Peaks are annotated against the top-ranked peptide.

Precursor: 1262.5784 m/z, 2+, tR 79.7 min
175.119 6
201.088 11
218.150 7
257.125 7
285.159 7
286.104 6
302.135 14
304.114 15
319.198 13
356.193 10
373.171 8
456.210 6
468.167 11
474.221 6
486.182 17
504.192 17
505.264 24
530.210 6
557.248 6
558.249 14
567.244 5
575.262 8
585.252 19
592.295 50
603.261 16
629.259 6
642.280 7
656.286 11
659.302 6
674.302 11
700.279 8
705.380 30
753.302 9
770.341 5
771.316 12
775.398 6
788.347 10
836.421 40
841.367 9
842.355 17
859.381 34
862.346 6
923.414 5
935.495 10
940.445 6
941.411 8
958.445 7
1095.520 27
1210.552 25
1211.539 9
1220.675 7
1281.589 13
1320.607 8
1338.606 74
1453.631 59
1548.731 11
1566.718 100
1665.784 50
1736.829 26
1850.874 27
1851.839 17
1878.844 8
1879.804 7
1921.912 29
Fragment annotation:
- 218.150: y2 +AK
- 319.198: y3 +T
- 505.264: y5 +GE
- 592.295: y6 +S
- 705.380: y7 +L
- 836.421: y8 +M
- 935.495: y9 +V
- 1095.520: y10 +C[+57.0215]
- 1210.552: y11 +D
- 1281.589: y12 +A
- 1338.606: y13 +G
- 1453.631: y14 +D
- 1566.718: y15 +L
- 1665.784: y16 +V
- 1736.829: y17 +A
- 1850.874: y18 +N
- 1921.912: y19 +A
- 201.088: b2 +AE
- 302.135: b3 +T
- 504.192: b5 +SD
- 603.261: b6 +V
- 674.302: b7 +A
- 788.347: b8 +N
- 859.381: b9 +A
- 958.445: b10 +V
- 575.262: y6-NH3
- 1320.607: y13-H2O
- 486.182: b5-H2O
- 585.252: b6-H2O
- 656.286: b7-H2O
- 770.341: b8-H2O
- 771.316: b8-NH3
- 841.367: b9-H2O
- 842.355: b9-NH3
- 940.445: b10-H2O
- 257.125: int. ANA
- 286.104: int. TSD-H2O
- 304.114: int. TSD
- 356.193: int. VANA
- 373.171: int. SDVA
Best candidate: AETSDVANAVLDGADC[+57.0215]VMLSGETAK (0.99)
Elemental formula: C102H170N28O42S2
Calculated monoisotopic mass: 2523.1469 Da
Mass error: -1.8 ppm
Explained intensity: 82%
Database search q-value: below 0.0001
Order not fixed by the main ion series: A1-E2, S4-D5, G21-E22, A24-K25

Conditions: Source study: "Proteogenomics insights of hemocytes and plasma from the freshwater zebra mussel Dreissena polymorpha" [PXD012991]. This one is from Dreissena polymorpha. Protease used: trypsin. Source instrument: Q Exactive.